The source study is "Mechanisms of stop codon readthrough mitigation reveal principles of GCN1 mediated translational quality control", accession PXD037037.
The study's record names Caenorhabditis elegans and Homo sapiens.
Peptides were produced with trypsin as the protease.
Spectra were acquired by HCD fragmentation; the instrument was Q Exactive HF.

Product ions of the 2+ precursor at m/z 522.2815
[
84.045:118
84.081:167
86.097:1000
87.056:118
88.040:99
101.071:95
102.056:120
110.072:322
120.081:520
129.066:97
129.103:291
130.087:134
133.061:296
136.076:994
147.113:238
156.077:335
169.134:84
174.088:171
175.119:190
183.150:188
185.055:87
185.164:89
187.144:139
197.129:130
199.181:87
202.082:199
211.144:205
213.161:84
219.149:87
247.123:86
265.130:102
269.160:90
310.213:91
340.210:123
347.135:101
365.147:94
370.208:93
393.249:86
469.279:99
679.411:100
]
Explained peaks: 86.097 = imm L/I, 87.056 = a1, 110.072 = imm H, 136.076 = imm Y, 156.077 = y1, 174.088 = a2, 183.150 = internal PI-CO, 185.055 = b2-NH3, 185.164 = internal IV-CO, 202.082 = b2, 211.144 = internal PI, 213.161 = internal IV, 269.160 = y2, 310.213 = internal PIV, 340.210 = y6 2+, 347.135 = b3-H2O, 365.147 = b3, 370.208 = y3, 469.279 = y4, 679.411 = y6
Proposed sequence: NSYPIVTLH
Certainty: 0.99
Lower-ranked matches: none in contention
Modifications: none | Calculated mass: 1042.5447 Da | Precursor mass error: +3.5 ppm | Share of listed intensity explained: 59% | Bond coverage: 6 of 8 | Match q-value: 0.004 | Source protein: Late endosomal/lysosomal adaptor and MAPK and MTOR activator 5 (lmtr-5, O17268) | Position in protein: 64-72 | Taxon: Caenorhabditis elegans | Measured neutral mass: 1042.548 Da | Residues the ladder does not order: N1-S2, P4-I5